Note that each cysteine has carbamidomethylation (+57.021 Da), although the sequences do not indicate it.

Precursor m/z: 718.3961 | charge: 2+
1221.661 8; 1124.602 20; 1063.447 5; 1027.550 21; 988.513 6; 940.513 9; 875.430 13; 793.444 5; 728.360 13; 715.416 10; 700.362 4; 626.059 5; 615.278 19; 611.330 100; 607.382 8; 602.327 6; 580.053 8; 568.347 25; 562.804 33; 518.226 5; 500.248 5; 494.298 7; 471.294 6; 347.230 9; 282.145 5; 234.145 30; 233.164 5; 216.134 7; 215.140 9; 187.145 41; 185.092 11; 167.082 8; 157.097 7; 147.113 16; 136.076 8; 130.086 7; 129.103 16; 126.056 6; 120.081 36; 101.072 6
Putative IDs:
1) TIPPSFADIFLSK, 99%
Mods: none
Elemental formula: C69H106N14O19
Theoretical neutral mass: 1434.7759 Da
Precursor mass error: +1.2 ppm
Explained intensity: 79%
Backbone bonds with an ion: 10 of 12
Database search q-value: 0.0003
Peptide ends: one end was not made by the enzyme
Residues the ladder does not order: T1-I2, A7-D8
Explained peaks:
1221.661 8 = y11; 1124.602 20 = y10; 1063.447 5 = ?; 1027.550 21 = y9; 988.513 6 = ?; 940.513 9 = y8; 875.430 13 = ?; 793.444 5 = y7; 728.360 13 = ?; 715.416 10 = ?; 700.362 4 = ?; 626.059 5 = ?; 615.278 19 = PPSFAD internal; 611.330 100 = y11 2+; 607.382 8 = y5; 602.327 6 = y11-H2O 2+; 580.053 8 = ?; 568.347 25 = ?; 562.804 33 = y10 2+; 518.226 5 = PSFAD internal; 500.248 5 = PPSFA internal; 494.298 7 = y4; 471.294 6 = ?; 347.230 9 = y3; 282.145 5 = PPS internal; 234.145 30 = y2; 233.164 5 = ?; 216.134 7 = y2-H2O; 215.140 9 = b2; 187.145 41 = a2; 185.092 11 = PS internal; 167.082 8 = PS-H2O internal; 157.097 7 = PS-CO internal; 147.113 16 = y1; 136.076 8 = ?; 130.086 7 = y1-NH3; 129.103 16 = y1-H2O; 126.056 6 = ?; 120.081 36 = immonium F; 101.072 6 = ?

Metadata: Protein cleavage by trypsin. The instrument was Q Exactive HF, and the fragmentation method was HCD.